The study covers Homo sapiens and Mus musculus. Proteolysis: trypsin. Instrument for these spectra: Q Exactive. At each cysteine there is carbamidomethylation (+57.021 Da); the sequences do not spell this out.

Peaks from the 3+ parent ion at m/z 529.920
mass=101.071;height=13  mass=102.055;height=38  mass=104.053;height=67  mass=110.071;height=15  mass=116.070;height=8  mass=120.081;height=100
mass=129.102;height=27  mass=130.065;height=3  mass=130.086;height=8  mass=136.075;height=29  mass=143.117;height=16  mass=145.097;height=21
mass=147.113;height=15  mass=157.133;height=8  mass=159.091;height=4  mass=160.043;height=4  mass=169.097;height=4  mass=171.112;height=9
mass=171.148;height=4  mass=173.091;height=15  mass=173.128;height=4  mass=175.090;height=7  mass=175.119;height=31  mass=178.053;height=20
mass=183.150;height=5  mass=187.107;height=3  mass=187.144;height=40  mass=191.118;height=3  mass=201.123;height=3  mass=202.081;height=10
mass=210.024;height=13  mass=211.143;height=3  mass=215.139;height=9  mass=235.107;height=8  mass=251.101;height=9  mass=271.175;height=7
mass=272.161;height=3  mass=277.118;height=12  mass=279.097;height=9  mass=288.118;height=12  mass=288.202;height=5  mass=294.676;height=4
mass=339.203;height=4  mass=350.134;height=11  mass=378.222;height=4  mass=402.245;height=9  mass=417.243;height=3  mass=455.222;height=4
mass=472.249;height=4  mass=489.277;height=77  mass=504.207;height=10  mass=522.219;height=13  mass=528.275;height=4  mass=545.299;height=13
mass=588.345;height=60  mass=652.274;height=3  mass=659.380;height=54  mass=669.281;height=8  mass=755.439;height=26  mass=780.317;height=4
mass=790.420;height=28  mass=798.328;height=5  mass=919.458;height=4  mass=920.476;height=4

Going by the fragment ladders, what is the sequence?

Charge 3+ and m/z 529.920 put the neutral mass of the precursor at 1586.738 Da.

Starting from water plus a proton (19.018), the y series reads from the C-terminus:
y1 175.119: +156.101 = R
y2 288.202: +113.083 = L/I
y3 402.245: +114.043 = N
y4 489.277: +87.032 = S
y5 588.345: +99.068 = V
y6 659.380: +71.035 = A
y7 790.420: +131.040 = M
y8 919.458: +129.038 = E
Delta mass, final y ion to intact peptide (MH+): 668.29 = a gap, left open

b-ion series, N-terminus onward, starting at 1.007 (a proton):
b2 173.091: +172.084 = a gap (could be A + T, in either order)
b3 288.118: +115.027 = D
b5 522.219: +234.101 = a gap (could be A + Y, or F + S, or H + P, in either order)
b6 669.281: +147.062 = F
b7 798.328: +129.047 = E

So far the sequence reads {172.084}D{234.101}FEMAVSNLR, with masses in place of the unread parts. Mass does not tell L from I, so L stands for either.

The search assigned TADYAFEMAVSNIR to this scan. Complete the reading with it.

172.084: TA, 172.085 by calculation
234.101: YA, 234.100 by calculation
Its calculated mass is 1586.740 Da, and the precursor gives 1586.738.

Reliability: 0.99
Interpreted peaks:
120.081,imm F
489.277,y4+
104.053,imm M
588.345,y5+
659.380,y6+
102.055,imm E
175.119,y1+
136.075,imm Y
790.420,y7+
145.097,a2+
143.117,int. AV-CO
173.091,b2+
522.219,b5+
277.118,int. FE
288.118,b3+
350.134,int. ADY
504.207,b5-H2O+
202.081,int. SN
279.097,int. DY
171.112,int. AV
251.101,int. DY-CO
402.245,y3+
235.107,int. YA
669.281,b6+
271.175,y2-NH3+
798.328,b7+
288.202,y2+
780.317,b7-H2O+
919.458,y8+
472.249,y4-NH3+
169.097,int. VS-H2O
294.676,y5++
187.107,int. VS